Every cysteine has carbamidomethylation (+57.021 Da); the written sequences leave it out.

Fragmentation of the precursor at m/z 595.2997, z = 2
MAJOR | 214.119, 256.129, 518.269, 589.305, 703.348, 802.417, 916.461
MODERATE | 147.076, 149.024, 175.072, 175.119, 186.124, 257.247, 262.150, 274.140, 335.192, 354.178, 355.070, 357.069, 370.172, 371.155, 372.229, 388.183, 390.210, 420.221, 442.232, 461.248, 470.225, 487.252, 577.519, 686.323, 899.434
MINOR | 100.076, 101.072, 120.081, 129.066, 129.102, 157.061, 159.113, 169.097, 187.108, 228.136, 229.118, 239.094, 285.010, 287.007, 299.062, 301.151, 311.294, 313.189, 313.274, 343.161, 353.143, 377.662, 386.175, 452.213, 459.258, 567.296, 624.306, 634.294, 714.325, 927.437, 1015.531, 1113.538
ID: SSVNVNAGAQSR, secure
Elemental formula: C46H80N18O19
Calculated mass: 1188.5847 Da
Intensity explained: 74%
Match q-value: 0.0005
Source protein: Sulfate transporter family protein (C7S16_2305, A0AAW9CZU6)
Protein positions: 310-321
Organism: Burkholderia thailandensis
Precursor neutral mass: 1188.585 Da
Ions assigned: y1 = 175.119, y2 = 262.150, y3 = 390.210, y4 = 461.248, y5 = 518.269, y6 = 589.305, y7 = 703.348, y8 = 802.417, y9 = 916.461, y10 = 1015.531, b2 = 175.072, b3 = 274.140, b4 = 388.183, b5 = 487.252, y7-NH3 = 686.323, y9-NH3 = 899.434, b2-H2O = 157.061, b3-H2O = 256.129, b4-H2O = 370.172, b4-NH3 = 371.155, b5-NH3 = 470.225, a2 = 147.076, a5 = 459.258, int AG = 129.066, int SV-CO = 159.113, int SV-H2O = 169.097, int VN-CO = 186.124, int SV = 187.108, int VN = 214.119, int SVN = 301.151, int VNV = 313.189, Q immonium = 101.072

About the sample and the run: The study covers Homo sapiens and Burkholderia thailandensis. Digestion: trypsin. Tandem mass spectra were obtained on Q Exactive.